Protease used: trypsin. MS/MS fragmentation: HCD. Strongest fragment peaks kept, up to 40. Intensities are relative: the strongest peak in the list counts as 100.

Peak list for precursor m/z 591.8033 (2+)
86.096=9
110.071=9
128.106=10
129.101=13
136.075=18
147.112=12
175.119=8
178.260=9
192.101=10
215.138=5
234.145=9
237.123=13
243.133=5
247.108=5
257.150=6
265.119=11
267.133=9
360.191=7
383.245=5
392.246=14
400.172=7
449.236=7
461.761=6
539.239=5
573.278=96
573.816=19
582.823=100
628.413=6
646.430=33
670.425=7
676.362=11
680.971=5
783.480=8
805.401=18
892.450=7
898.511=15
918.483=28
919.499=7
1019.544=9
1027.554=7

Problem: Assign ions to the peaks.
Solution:
ion	m/z
y1 +K	147.112
y4 +NST	449.236
y6 +NI	676.362
y7 +E	805.401
y8 +I	918.483
y9 +T	1019.544
b2 +YT	265.119
y1-H2O	129.101
b2-H2O	247.108
b3-H2O	360.191
a2	237.123
imm(L/I)	86.096
imm(Y)	136.075

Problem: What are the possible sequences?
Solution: YTIENINSTK [99%]

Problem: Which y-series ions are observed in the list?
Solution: y1, y4, y6, y7, y8 and y9.

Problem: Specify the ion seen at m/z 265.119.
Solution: Ion b2 is the peak at m/z 265.119: the first 2 residues (YT), charge 1+.

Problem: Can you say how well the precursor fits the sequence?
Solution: Theoretical m/z 591.8037; mass error -0.7 ppm.